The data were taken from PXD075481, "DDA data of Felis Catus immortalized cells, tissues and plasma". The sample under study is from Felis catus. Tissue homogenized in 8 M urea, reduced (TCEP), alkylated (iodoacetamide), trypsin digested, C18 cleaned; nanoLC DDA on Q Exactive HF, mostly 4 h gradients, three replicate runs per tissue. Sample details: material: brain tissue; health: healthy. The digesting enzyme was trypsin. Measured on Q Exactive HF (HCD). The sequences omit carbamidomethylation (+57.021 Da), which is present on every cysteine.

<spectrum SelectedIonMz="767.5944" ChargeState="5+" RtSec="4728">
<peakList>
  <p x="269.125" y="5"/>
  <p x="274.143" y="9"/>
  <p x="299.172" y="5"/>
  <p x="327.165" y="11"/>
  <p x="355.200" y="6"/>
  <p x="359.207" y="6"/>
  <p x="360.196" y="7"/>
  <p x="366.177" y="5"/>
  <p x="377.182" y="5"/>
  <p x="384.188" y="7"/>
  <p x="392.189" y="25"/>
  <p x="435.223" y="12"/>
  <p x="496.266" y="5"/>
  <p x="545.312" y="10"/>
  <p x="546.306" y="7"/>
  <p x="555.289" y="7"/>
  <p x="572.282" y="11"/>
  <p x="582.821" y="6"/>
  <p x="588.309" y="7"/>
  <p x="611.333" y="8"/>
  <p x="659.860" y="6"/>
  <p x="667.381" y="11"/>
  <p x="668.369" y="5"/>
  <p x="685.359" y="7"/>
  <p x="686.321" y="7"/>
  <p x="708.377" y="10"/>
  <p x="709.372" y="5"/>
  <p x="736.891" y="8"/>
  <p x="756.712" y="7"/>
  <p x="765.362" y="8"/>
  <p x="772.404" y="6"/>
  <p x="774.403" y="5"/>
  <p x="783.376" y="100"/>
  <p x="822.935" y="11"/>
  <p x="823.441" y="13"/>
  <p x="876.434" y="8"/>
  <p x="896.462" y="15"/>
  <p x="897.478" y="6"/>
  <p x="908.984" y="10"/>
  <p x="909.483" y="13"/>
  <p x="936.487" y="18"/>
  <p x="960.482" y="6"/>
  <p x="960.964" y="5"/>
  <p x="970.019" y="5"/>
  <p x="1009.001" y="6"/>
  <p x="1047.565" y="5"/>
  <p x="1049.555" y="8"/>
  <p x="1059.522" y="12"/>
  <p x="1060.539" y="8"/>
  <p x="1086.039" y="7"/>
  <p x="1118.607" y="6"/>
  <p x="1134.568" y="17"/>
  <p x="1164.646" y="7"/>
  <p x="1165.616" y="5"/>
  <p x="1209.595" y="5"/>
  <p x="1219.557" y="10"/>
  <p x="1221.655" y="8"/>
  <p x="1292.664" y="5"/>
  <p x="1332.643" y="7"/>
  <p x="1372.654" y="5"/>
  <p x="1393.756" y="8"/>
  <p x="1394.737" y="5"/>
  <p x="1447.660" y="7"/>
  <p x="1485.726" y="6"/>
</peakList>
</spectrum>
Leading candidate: TATAGPGNTKPSKPSAVPPGPPVYLDLCYIPNHSNSK at M+1 - toss-up, 60%; alternatively TATAGPGN[Deamidated]TKPSKPSAVPPGPPVYLDLCYIPNHSNSK - long shot, 20%; alternatively another sequence or form - long shot, 20%
A deamidated peptide is hard to tell from a heavier isotope of the unmodified one.
Neutral mass: 3832.936 Da (M+1 peak)
Ions assigned for the first candidate:
435.223 y4
572.282 y5
686.321 y6
783.376 y7
392.189 y7²⁺
896.462 y8
1059.522 y9
1219.557 y10
1332.643 y11
1447.660 y12
960.482 y16²⁺
1009.001 y17²⁺
1086.039 y19²⁺
1134.568 y20²⁺
756.712 y20³⁺
274.143 b3
908.984 b20²⁺
765.362 y7-H2O
327.165 b4-H2O
384.188 b5-H2O
822.935 b18-H2O²⁺
823.441 b18-NH3²⁺
269.125 internal PGN
355.200 internal PSAV
360.196 internal PVY
545.312 internal PPGPPV
588.309 internal PVYLD
685.359 internal PPVYLD
909.483 b20²⁺ M+1